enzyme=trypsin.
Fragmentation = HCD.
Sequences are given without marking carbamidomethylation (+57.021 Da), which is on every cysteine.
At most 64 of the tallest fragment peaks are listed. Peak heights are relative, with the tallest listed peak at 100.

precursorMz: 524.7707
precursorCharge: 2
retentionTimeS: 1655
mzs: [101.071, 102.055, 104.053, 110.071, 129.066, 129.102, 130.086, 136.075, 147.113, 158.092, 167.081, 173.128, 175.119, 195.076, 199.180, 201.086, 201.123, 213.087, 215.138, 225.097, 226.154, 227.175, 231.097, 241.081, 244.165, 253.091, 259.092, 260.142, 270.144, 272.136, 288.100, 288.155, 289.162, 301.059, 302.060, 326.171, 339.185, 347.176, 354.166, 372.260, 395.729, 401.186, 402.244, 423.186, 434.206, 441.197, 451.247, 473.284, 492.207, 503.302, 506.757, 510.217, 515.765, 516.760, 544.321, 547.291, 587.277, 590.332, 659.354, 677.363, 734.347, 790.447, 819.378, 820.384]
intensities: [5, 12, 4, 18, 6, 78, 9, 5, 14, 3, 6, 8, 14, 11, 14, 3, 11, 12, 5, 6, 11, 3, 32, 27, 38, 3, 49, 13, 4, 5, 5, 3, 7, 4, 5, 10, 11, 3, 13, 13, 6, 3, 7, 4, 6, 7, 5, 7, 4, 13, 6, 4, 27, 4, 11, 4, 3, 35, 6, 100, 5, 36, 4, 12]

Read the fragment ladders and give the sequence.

The precursor's neutral mass is 1047.527 Da, given m/z 524.7707 and charge 2+.

y ions: C-terminus first, starting mass water plus a proton (19.018):
y1 147.113: +128.095 = K
y2 244.165: +97.052 = P
y3 372.260: +128.095 = K
y4 503.302: +131.042 = M
y5 590.332: +87.030 = S
y6 677.363: +87.031 = S
y7 790.447: +113.084 = L/I
From: last y ion; to: whole peptide (MH+); difference: 258.09 = a mass that would fit E + E

So far the sequence reads <gap 258.09>LSSMKPK, with masses in place of the unread parts. L is written for L/I.

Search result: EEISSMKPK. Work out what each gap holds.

- EE: calculated 258.085, observed 258.09
Its calculated mass is 1047.527 Da, and the precursor gives 1047.527.

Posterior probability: 0.99
Peaks accounted for: 147.113 is y1 +K, 244.165 is y2 +P, 372.260 is y3 +K, 503.302 is y4 +M, 590.332 is y5 +S, 677.363 is y6 +S, 339.185 is y6^2+, 790.447 is y7 +I, 395.729 is y7^2+, 259.092 is b2 +EE, 129.102 is y1-H2O, 130.086 is y1-NH3, 226.154 is y2-H2O, 659.354 is y6-H2O, 451.247 is y8-H2O^2+, 241.081 is b2-H2O, 354.166 is b3-H2O, 441.197 is b4-H2O, 102.055 is a1, 231.097 is a2, 515.765 is prec-H2O^2+, 173.128 is internal IS-CO, 201.123 is internal IS, 260.142 is internal MK, 270.144 is internal ISS-H2O, 288.155 is internal ISS, 347.176 is internal SMK, 434.206 is internal SSMK, 104.053 is imm. M